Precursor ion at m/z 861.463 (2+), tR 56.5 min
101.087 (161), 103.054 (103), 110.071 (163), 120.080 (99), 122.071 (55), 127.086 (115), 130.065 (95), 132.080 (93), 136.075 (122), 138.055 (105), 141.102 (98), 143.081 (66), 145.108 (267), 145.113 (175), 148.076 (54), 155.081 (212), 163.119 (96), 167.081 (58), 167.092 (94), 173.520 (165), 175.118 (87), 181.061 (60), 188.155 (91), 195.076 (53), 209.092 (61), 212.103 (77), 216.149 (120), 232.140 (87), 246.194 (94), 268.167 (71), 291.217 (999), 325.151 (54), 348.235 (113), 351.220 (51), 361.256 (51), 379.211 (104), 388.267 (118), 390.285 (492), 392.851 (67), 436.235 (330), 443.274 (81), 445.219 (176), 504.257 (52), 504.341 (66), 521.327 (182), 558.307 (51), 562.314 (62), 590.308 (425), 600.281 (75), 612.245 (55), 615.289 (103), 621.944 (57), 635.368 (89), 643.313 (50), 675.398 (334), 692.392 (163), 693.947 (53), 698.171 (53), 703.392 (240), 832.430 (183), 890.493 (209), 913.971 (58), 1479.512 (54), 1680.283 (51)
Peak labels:
- 291.217: y1
- 390.285: y2
- 590.308: b5
- 675.398: a6
- 436.235: b3
- 703.392: b6
- 155.081: int. GP
- 890.493: y7
- 832.430: b7
- 521.327: y3
- 692.392: y5
- 136.075: imm Y
- 216.149: b1
- 127.086: int. GP-CO
- 379.211: b2
- 188.155: a1
- 635.368: y4
- 212.103: int. GPG
- 600.281: int. PTGNMV
- 268.167: int. PGI
- 562.314: a5
- 351.220: a2
Call: (itraq4)-AYGPGIEPTGNMVK(itraq4)
Assignment confidence: firm
Elemental formula: C71[13C]6H124N18[15N]2O22S; Intensity explained: 56%; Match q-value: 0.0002; From protein: Filamin-A (FLNA, P21333); Precursor neutral mass: 1720.911 Da; Stretches of unproven order: P4-G5, P8-T9

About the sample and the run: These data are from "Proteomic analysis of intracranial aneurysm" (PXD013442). Material from Homo sapiens was analysed. Experimental condition: material: brain vessel tissue; groups in itraq mix: control and three intracranial aneurysm subgroups (pooled). Cleaved with trypsin. Mass spectrometer: LTQ Orbitrap. Fragmentation method: HCD.